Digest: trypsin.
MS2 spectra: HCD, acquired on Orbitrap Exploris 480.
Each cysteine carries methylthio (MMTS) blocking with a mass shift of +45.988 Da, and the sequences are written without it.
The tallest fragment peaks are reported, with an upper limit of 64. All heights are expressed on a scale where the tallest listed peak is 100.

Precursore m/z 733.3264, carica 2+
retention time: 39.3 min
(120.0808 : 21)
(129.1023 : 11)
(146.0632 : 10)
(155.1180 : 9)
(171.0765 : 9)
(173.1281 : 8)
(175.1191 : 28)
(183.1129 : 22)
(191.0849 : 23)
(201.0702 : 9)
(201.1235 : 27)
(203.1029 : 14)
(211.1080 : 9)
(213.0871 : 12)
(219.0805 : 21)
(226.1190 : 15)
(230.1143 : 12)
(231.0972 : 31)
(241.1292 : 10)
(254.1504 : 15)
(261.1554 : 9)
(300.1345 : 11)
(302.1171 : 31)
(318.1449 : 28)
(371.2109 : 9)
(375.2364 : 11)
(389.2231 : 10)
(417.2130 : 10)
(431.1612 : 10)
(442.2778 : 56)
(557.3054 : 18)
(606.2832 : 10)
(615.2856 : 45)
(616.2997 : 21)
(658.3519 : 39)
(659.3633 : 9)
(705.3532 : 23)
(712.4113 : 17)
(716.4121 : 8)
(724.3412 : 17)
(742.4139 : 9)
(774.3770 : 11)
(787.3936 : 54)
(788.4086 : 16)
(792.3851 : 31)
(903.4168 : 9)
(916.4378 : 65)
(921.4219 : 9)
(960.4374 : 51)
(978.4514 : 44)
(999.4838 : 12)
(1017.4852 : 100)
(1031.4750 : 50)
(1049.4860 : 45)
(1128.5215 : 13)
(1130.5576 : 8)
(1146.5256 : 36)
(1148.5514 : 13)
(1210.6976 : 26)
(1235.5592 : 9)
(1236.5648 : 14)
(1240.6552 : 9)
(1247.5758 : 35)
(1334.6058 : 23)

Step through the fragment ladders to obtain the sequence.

With a charge of 2+, the precursor at m/z 733.3264 amounts to 1464.638 Da as a neutral molecule.

For the y series, read from the C-terminus and start from water plus a proton (19.018):
y1 175.1191: +156.1013 = R
y 442.2778: +267.1587 = a stretch that the mass alone does not identify
y 557.3054: +115.0276 = D
y 658.3519: +101.0465 = T
y 787.3936: +129.0417 = E
y 916.4378: +129.0442 = E
y 1017.4852: +101.0474 = T
y 1146.5256: +129.0404 = E
y 1247.5758: +101.0502 = T
y 1334.6058: +87.0300 = S
What remains between the final y ion and the whole peptide (MH+)? 131.04 = M

Sequence with mass gaps: MSTETEETD<gap 267.1587>R.

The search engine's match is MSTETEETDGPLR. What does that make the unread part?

267.1587 = GPL (calculated 267.158)
Whole peptide: calculated 1464.640 Da, measured 1464.638.

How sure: 99%
Explained peaks: {"175.1191": "y1", "191.0849": "a2", "201.0702": "b2-H2O", "203.1029": "int TE-CO", "213.0871": "int TE-H2O", "219.0805": "b2", "231.0972": "int TE", "302.1171": "b3-H2O", "431.1612": "b4-H2O", "442.2778": "y4", "557.3054": "y5", "615.2856": "y11-H2O²⁺", "658.3519": "y6", "787.3936": "y7", "916.4378": "y8", "999.4838": "y9-H2O", "1017.4852": "y9", "1128.5215": "y10-H2O", "1146.5256": "y10", "1247.5758": "y11", "1334.6058": "y12"}